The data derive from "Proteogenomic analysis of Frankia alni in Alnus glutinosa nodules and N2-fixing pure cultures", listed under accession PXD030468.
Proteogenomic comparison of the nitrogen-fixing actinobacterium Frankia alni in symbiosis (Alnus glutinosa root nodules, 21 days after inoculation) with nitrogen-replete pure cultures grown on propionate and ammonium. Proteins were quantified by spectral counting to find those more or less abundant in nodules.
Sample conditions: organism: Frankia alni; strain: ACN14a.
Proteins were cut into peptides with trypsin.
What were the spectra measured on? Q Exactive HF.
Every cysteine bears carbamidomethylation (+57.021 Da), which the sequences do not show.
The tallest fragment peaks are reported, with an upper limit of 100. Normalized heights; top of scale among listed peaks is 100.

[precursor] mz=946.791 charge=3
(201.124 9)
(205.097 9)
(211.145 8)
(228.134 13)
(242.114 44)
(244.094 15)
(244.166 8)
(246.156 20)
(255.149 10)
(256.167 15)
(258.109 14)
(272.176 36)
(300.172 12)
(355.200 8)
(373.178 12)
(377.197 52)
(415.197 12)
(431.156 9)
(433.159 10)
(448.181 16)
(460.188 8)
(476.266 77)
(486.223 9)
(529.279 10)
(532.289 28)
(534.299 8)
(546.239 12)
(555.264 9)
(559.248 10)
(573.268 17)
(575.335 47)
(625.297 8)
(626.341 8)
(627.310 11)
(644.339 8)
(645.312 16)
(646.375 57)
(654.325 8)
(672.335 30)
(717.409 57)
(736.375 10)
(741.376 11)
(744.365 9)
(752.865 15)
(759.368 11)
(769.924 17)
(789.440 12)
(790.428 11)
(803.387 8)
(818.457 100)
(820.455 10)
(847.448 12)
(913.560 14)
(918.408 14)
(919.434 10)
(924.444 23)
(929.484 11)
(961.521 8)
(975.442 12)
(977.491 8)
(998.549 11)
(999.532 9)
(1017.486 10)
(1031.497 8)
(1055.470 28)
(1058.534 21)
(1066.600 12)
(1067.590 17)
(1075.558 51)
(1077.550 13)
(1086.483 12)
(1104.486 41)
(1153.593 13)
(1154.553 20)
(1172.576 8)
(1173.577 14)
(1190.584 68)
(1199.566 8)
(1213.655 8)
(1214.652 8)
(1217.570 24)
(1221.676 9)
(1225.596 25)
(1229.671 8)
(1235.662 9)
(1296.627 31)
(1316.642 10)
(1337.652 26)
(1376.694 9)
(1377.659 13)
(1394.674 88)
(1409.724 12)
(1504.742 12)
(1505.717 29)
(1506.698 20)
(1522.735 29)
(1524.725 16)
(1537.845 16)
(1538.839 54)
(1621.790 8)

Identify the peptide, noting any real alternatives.
1. WIDSAVSSEELVQGFDQETAAVVMAR (confidence 98%)

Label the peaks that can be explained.
205.10 is internal GF, 228.13 is internal VQ, 244.09 is internal DQ, 246.16 is y2, 258.11 is internal QE, 272.18 is a2, 300.17 is b2, 377.20 is y3, 415.20 is b3, 433.16 is internal SSEE, 448.18 is internal QGFD, 476.27 is y4, 529.28 is y10-H2O++, 573.27 is b5, 575.34 is y5, 644.34 is a6, 646.38 is y6, 654.33 is b6-H2O, 672.34 is b6, 717.41 is y7, 752.87 is y14-H2O++, 759.37 is b7, 818.46 is y8, 929.48 is y9-H2O, 975.44 is b9, 1031.50 is y19-H2O++, 1058.53 is y10-NH3, 1075.56 is y10, 1086.48 is b10-H2O, 1104.49 is b10, 1172.58 is y11-H2O, 1190.58 is y11, 1199.57 is b11-H2O, 1217.57 is b11, 1316.64 is b12, 1337.65 is y12, 1377.66 is y13-NH3, 1394.67 is y13, 1505.72 is y14-NH3, 1522.74 is y14, 1621.79 is y15

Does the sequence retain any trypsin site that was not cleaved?
No site was missed.